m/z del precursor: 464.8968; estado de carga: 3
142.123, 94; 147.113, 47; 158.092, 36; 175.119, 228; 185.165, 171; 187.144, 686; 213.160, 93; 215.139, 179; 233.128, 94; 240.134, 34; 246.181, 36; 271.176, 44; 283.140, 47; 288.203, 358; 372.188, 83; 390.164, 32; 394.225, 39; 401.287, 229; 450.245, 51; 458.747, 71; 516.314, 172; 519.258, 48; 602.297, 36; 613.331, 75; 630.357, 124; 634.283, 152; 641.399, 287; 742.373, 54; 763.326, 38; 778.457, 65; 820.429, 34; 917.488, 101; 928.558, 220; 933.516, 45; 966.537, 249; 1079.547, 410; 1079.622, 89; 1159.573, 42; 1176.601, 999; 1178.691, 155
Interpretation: KQDFDENDILR
How sure: 99%
Molecular formula: C59H93N17O22 | Calculated monoisotopic mass: 1391.6681 Da | Precursor error: +0.3 ppm | Share of listed intensity explained: 28% | Bond coverage: 8 of 10 | Species: Mus musculus | Neutral mass: 1391.669 Da | Order not shown by the fragments: K1-D3
Peaks accounted for: y1 = 175.119 | y2 = 288.203 | y3 = 401.287 | y4 = 516.314 | y5 = 630.357 | b3 = 372.188 | b4 = 519.258 | b5 = 634.283 | b6 = 763.326 | y1-NH3 = 158.092 | y2-NH3 = 271.176 | y5-NH3 = 613.331 | y6-NH3 = 742.373 | b2-NH3 = 240.134

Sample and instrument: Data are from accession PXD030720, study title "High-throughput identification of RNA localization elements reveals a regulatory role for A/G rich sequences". Source species: Mus musculus. The study identifies RNA sequence elements in mouse 3′ UTRs that direct transcripts to neurites, using a massively parallel reporter assay in neuronal cell lines. Proteins binding the identified localization elements were found by pull-down with desthiobiotinylated RNA probes from lysates of differentiated CAD or N2a cells, followed by LC-MS/MS. Recorded for this sample: material: RNA pull-down eluate from differentiated neuronal cell lysate; extract: desthiobiotinylated RNA affinity purification. Digestion enzyme: trypsin. The mass spectrometer used for acquisition was Q Exactive HF. Fragment peaks have been charge-reduced to 1+ wherever their charge could be determined.